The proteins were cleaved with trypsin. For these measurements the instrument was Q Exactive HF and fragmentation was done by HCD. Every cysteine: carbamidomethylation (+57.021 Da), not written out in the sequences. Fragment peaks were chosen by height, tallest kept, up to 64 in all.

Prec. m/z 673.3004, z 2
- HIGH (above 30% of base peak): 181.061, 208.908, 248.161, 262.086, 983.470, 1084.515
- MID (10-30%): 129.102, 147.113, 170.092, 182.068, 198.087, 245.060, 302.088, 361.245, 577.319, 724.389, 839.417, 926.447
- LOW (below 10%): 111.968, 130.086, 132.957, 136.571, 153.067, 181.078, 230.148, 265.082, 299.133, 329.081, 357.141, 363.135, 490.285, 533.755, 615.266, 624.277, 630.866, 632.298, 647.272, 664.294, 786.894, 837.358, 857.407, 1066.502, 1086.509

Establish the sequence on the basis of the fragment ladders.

Since the precursor at m/z 673.3004 has charge 2+, its neutral mass is 1344.586 Da.

In the y series, reading runs from the C-terminus and begins at water plus a proton (19.018):
y1 147.113: +128.095 = K
y2 248.161: +101.048 = T
y3 361.245: +113.084 = L/I
y4 490.285: +129.040 = E
y5 577.319: +87.034 = S
y6 724.389: +147.070 = F
y7 839.417: +115.028 = D
y8 926.447: +87.030 = S
y9 983.470: +57.023 = G
y10 1084.515: +101.045 = T
Mass difference, last y ion to MH+: 261.08 = a gap that could be C(+57.02) + T, or M(+15.99) + N

The b-ion series, read from the N-terminus, with a start of 1.007 (one proton):
b2 262.086: +261.079 = a gap that could be C(+57.02) + T, or M(+15.99) + N
b3 363.135: +101.049 = T

Partial sequence: <gap 261.079>TGSDFSELTK. I and L are not distinguished.

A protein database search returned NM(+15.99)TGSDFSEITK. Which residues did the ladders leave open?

NM(+15.99) weighs 261.078, for the gap of 261.079.
Calculated mass 1344.587 Da; observed 1344.586 Da.

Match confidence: 0.99
Assignments: 129.102 (y1-H2O), 130.086 (y1-NH3), 147.113 (y1), 198.087 (b2-CH4SO), 230.148 (y2-H2O), 245.060 (b2-NH3), 248.161 (y2), 262.086 (b2), 299.133 (b3-CH4SO), 361.245 (y3), 363.135 (b3), 490.285 (y4), 533.755 (y10-H2O^2+), 577.319 (y5), 664.294 (precursor-H2O^2+), 724.389 (y6), 839.417 (y7), 926.447 (y8), 983.470 (y9), 1066.502 (y10-H2O), 1084.515 (y10)